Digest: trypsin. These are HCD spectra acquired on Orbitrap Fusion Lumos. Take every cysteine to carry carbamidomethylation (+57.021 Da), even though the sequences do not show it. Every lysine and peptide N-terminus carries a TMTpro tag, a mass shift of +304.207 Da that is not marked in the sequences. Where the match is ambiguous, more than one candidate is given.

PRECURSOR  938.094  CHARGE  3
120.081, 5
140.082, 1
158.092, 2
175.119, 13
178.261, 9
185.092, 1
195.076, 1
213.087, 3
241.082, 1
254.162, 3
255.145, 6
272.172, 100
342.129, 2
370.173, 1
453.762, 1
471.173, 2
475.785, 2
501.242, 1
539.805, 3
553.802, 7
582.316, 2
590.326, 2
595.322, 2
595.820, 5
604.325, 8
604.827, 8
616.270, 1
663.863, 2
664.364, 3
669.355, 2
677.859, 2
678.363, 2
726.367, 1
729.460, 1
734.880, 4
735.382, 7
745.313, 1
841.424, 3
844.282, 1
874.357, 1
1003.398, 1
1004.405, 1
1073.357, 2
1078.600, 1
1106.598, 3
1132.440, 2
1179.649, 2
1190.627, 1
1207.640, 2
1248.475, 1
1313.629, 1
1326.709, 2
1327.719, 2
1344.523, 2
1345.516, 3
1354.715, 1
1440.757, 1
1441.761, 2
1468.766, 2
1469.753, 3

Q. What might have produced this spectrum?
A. RVSVCAETFNPDEEEEDNDPR (secure)

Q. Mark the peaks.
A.
| m/z | ion |
|---|---|
| 120.08 | imm F |
| 158.09 | y1-NH3 |
| 175.12 | y1 |
| 185.09 | PD-CO internal |
| 213.09 | PD internal |
| 254.16 | y2-H2O |
| 255.15 | y2-NH3 |
| 272.17 | y2 |
| 342.13 | PDE internal |
| 370.17 | y3-NH3 |
| 453.76 | b5++ |
| 471.17 | PDEE internal |
| 501.24 | y4 |
| 553.80 | b7++ |
| 595.32 | b8-H2O++ |
| 604.33 | b8++ |
| 604.83 | b8++ iso1 |
| 616.27 | y5 |
| 677.86 | b9++ |
| 678.36 | b9++ iso1 |
| 726.37 | b10-NH3++ |
| 729.46 | b4-NH3 |
| 734.88 | b10++ |
| 735.38 | b10++ iso1 |
| 745.31 | y6 |
| 874.36 | y7 |
| 1003.40 | y8 |
| 1004.41 | y8 iso1 |
| 1078.60 | a7 |
| 1106.60 | b7 |
| 1132.44 | y9 |
| 1179.65 | a8 |
| 1190.63 | b8-NH3 |
| 1207.64 | b8 |
| 1344.52 | y11 |
| 1345.52 | y11 iso1 |
| 1354.72 | b9 |
| 1440.76 | a10 |
| 1468.77 | b10 |